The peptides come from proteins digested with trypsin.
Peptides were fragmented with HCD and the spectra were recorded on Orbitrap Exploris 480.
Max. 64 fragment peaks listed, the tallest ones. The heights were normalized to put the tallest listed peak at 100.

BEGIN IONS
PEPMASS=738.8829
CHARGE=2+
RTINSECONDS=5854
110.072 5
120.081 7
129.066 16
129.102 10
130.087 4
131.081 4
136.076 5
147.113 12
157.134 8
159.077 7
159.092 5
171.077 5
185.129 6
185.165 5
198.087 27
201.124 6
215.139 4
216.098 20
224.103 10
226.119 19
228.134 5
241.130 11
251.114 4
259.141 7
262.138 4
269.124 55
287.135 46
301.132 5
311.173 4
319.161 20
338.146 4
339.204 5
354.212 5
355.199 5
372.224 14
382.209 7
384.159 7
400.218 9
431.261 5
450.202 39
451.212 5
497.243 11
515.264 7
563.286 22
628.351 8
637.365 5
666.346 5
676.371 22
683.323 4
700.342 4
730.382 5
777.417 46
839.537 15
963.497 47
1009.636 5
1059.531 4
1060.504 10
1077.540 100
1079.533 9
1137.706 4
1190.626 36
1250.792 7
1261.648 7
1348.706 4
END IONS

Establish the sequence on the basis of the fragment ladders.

Neutral mass 1475.751 Da (precursor m/z 738.8829, 2+).

y-ion ladder, read starting at the C-terminus, from H2O plus a proton (19.018):
y1 147.113: +128.095 = K
y2 262.138: +115.025 = D
y3 319.161: +57.023 = G
y4 450.202: +131.041 = M
y5 563.286: +113.084 = L/I
y6 676.371: +113.085 = L/I
y7 777.417: +101.046 = T
y8 963.497: +186.080 = W
y9 1077.540: +114.043 = N
y10 1190.626: +113.086 = L/I
MH+ exceeds the last y ion by 286.13, corresponding to a gap (residues unknown)

b-ion series, N-terminus onward, starting at 1.007 (a proton):
b 129.066: +128.059 = a gap that could be Q, or A + G
b 216.098: +87.032 = S
b 287.135: +71.037 = A
b 400.218: +113.083 = L/I
b 700.342: +300.124 = a gap that could be H + Y, or N + W

What the steps support is [gap 128.059]SALNWTLLMGDK; they leave the rest open. Any L could be I.

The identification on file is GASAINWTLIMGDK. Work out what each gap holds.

128.059: GA, 128.059 by calculation
The whole peptide comes to 1475.744 Da, against 1475.751 measured.

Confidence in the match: 0.99
Ions assigned:
129.066 b2
129.102 y1-H2O
130.087 y1-NH3
131.081 int. AS-CO
147.113 y1
157.134 int. AI-CO
159.077 int. AS
159.092 Imm-W
185.129 int. AI
198.087 b3-H2O
215.139 int. TL
216.098 b3
228.134 int. IN
259.141 a4
262.138 y2
269.124 b4-H2O
287.135 b4
301.132 int. NW
319.161 y3
372.224 a5
382.209 b5-H2O
400.218 b5
450.202 y4
515.264 int. INWT
563.286 y5
676.371 y6
700.342 b7
777.417 y7
963.497 y8
1059.531 y9-H2O
1060.504 y9-NH3
1077.540 y9
1190.626 y10